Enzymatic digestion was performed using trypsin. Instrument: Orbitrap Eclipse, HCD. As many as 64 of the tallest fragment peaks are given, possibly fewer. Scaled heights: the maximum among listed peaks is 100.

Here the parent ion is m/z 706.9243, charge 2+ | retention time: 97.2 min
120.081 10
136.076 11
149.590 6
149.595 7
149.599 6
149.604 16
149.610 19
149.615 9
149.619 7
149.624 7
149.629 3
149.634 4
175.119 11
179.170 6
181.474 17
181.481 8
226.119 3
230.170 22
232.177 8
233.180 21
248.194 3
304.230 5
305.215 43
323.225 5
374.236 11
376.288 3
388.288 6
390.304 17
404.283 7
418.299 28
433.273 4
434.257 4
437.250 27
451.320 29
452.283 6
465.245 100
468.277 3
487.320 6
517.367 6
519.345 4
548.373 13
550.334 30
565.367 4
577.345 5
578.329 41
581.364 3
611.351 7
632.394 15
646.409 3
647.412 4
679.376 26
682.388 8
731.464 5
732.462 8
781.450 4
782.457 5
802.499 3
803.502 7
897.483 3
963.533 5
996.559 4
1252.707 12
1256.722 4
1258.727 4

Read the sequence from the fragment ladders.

Precursor m/z 706.9243 at 2+ works out to 1411.834 Da neutral mass.

y series, read from the C-terminus, beginning at water plus a proton (19.018):
y1 451.320: +432.302 = K(+304.21)
y2 611.351: +160.031 = C(+57.02)
y3 682.388: +71.037 = A
y4 781.450: +99.062 = V
The whole peptide (MH+) lies 631.39 above the last y ion, matching an unresolved gap

Reading the b ions from the N-terminus, with a proton (1.007) as the start:
b1 418.299: +417.292 = L/I with the terminal +304.21
b2 517.367: +99.068 = V
b3 632.394: +115.027 = D
b4 731.464: +99.070 = V
b5 802.499: +71.035 = A
From: last b ion; to: whole peptide (MH+ - H2O); difference: 592.33 = maybe C(+57.02) + K(+304.21); order not shown

(tmtpro)-LVDVAC(cam)K(tmtpro), calculated mass 1411.835 Da, is the peptide that was matched. The masses do not tell L from I, so that choice is not read from the ladders.

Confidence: almost certain, 99%
Identified fragments: 305.215 intact tag; 390.304 a1; 418.299 b1; 451.320 y1; 517.367 b2; 611.351 y2; 632.394 b3; 682.388 y3; 731.464 b4; 781.450 y4; 802.499 b5